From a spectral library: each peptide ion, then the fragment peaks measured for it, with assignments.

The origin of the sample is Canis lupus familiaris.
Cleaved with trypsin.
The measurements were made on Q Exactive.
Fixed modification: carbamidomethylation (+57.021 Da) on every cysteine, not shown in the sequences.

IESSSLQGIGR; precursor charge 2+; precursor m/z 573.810
130.086,0.05
140.425,0.04
147.113,0.05
159.076,0.05
215.139,0.57 = a2
232.140,0.15 = y2
243.134,0.31 = b2
355.123,0.04
402.247,0.16 = y4
500.183,0.04
530.306,0.15 = y5
564.231,0.24
643.390,0.09 = y6
730.423,0.16 = y7
817.451,0.16 = y8
904.484,1.00 = y9
1033.529,0.26 = y10
Match confidence: confident

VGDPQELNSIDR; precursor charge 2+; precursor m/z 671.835
175.119,0.12 = y1
226.119,0.19 = internal PQ
272.124,0.13 = b3
355.161,0.14 = internal PQE
458.236,0.20
490.268,0.15 = y4
536.273,1.00 = y9(2+)
604.307,0.38 = y5
717.391,0.45 = y6
846.429,0.95 = y7
1071.544,0.63 = y9
Match confidence: confident